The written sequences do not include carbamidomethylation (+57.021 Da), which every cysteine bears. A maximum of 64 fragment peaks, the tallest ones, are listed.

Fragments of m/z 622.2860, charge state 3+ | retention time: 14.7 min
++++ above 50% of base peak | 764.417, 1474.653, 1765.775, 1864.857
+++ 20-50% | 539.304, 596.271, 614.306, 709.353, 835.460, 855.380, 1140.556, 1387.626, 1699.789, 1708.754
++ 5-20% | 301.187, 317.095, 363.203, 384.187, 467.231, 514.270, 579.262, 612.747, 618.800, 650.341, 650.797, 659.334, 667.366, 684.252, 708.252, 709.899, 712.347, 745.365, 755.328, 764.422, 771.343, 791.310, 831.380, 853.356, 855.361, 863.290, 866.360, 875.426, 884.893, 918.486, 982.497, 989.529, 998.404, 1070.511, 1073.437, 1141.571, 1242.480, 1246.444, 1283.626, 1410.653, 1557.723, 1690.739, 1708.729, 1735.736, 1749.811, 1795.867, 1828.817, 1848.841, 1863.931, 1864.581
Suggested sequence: VGSFSSCSAM(ox)APQHLNR
Estimated confidence: 0.99
Other candidates: n/a
PTMs: oxidation on M10 | Elemental formula: C76H121N25O26S2 | Precursor mass error: +0.3 ppm | Share of listed intensity explained: 45% | Cleavages seen: 12 of 16 | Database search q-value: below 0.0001 | Protein match: Keratin, type II cuticular Hb4 (Krt84, Q99M73) | Position in protein: 14-30 | Species: Mus musculus | Stretches of unproven order: S3-F4, S8-A9, H14-N16
Assigned peaks: {"y4": 539.304, "y11-CH4SO²⁺": 618.800, "y5-NH3": 650.341, "y11²⁺": 650.797, "y5": 667.366, "y6": 764.417, "y7": 835.460, "y8-CH4SO": 918.486, "y8": 982.497, "y9-CH4SO": 989.529, "y10": 1140.556, "y12": 1387.626, "y13-CH4SO": 1410.653, "y13": 1474.653, "y14-CH4SO": 1557.723, "b16": 1690.739, "y15": 1708.754, "y16": 1765.775}

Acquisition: The sample is from Mus musculus. Experimental condition: material: bone marrow myeloma cells; treatment: immunoprecipitation with anti-YBX1 antibody; extract: YBX1 immunoprecipitate, in-gel trypsin digest. Enzymatic digestion was performed using trypsin. Instrument: Q Exactive HF, CID.